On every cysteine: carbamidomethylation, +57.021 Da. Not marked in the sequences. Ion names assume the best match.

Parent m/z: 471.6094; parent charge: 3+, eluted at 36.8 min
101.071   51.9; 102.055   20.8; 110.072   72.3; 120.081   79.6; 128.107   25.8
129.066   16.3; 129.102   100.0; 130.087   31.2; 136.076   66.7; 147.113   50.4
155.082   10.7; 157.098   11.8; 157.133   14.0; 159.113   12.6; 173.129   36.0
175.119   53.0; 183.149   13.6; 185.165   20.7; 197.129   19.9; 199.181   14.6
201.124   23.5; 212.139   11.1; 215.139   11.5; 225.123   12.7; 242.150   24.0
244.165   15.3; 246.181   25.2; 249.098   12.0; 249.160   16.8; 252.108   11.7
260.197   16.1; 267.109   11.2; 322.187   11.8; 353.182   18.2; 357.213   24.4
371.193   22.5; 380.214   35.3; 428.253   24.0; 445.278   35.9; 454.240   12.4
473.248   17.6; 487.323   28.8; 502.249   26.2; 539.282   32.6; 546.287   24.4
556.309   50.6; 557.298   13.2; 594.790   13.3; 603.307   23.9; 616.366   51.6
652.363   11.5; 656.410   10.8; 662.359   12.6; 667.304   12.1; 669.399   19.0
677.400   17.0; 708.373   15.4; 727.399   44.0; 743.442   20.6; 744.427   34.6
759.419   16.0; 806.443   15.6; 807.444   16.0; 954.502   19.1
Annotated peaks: 101.071: imm(Q), 102.055: imm(E), 129.102: y1-H2O+, 130.087: y1-NH3+, 147.113: y1+, 244.165: y4++, 246.181: y2+, 353.182: LQE-H2O internal, 357.213: b3+, 371.193: LQE internal, 428.253: b4+, 487.323: y4+, 539.282: b5-NH3+, 556.309: b5+, 616.366: y5+, 652.363: b6-NH3+, 669.399: b6+, 727.399: y6-NH3+, 744.427: y6+
Possible peptides: {"KVEAQLQELQVK": 0.99}
PTMs: none
Chemical formula: C62H109N17O20
Theoretical neutral mass: 1411.8035 Da
Mass error: +2.0 ppm
Explained intensity: 40%
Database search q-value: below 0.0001
Observed mass: 1411.806 Da
Order not fixed by the main ion series: K1-E3, L9-Q10

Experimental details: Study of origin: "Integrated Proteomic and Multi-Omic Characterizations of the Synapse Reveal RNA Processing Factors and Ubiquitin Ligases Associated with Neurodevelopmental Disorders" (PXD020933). Organisms in this study: Homo sapiens and Mus musculus. Protease: trypsin. Measured on Q Exactive (HCD).